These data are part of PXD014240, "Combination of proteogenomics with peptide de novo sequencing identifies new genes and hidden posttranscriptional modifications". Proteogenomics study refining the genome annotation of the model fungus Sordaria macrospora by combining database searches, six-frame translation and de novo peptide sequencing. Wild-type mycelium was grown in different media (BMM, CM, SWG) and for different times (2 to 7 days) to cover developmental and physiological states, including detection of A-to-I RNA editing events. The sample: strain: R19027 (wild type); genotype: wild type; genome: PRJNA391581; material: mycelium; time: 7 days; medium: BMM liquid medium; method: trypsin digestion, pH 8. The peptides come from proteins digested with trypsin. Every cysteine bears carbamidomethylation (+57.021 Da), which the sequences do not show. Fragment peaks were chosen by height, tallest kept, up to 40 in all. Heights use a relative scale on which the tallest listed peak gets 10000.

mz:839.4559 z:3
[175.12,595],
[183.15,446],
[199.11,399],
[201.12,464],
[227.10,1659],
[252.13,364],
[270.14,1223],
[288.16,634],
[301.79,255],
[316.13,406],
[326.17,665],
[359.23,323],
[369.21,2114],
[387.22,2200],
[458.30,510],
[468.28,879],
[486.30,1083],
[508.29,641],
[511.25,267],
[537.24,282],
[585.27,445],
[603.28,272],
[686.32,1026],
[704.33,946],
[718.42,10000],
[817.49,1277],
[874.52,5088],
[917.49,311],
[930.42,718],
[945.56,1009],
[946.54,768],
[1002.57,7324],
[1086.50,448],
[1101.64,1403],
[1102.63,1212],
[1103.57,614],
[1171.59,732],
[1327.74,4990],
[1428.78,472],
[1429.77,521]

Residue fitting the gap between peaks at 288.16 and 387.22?
Subtraction gives 99.06, which matches the residue mass of valine (V) (99.07).

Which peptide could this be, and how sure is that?
VTSVVPMSSSLTPEVGAGVPIYVAR
Confidence: near certain, 99%

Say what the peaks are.
175.12 is y1; 508.29 is y4; 718.42 is y6; 817.49 is y7; 874.52 is y8; 945.56 is y9; 1002.57 is y10; 1101.64 is y11; 1327.74 is y13; 1428.78 is y14; 201.12 is b2; 288.16 is b3; 387.22 is b4; 486.30 is b5; 270.14 is b3-H2O; 369.21 is b4-H2O; 468.28 is b5-H2O; 1171.59 is b12-H2O; 359.23 is a4; 458.30 is a5; 199.11 is int TP; 227.10 is int PE; 316.13 is int PMS; 326.17 is int PEV; 511.25 is int PEVGAG; 603.28 is int PMSSSL